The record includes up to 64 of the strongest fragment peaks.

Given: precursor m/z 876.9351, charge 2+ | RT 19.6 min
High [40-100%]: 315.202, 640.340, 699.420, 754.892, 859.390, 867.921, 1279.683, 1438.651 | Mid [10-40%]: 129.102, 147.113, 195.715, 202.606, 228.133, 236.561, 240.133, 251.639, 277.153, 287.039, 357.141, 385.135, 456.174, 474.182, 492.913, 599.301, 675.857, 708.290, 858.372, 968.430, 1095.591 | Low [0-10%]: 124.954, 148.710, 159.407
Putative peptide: EN(+0.98)SAAPSPGRPQSASPAK (fairly confident)
Monoisotopic mass: 1751.8438 Da
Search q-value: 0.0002
Taxon: Mus musculus
Stretches of unproven order: E1-N2, S3-A4, P6-S7, P8-S15, P16-A17
Peak assignments:
- y1-H2O, 129.102
- y1, 147.113
- int(AAP), 240.133
- y3, 315.202
- b4-H2O, 385.135
- b5-H2O, 456.174
- b5, 474.182
- y13++, 640.340
- y14++, 675.857
- y16++, 754.892
- prec-H2O++, 867.921
- y11, 1095.591
- b15, 1438.651

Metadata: Species: Mus musculus. Conditions of this sample: material: brain tryptic digest; dose: 100 ng peptide injected. Digest: trypsin. The mass spectrometer used was Q Exactive, with HCD as the fragmentation method.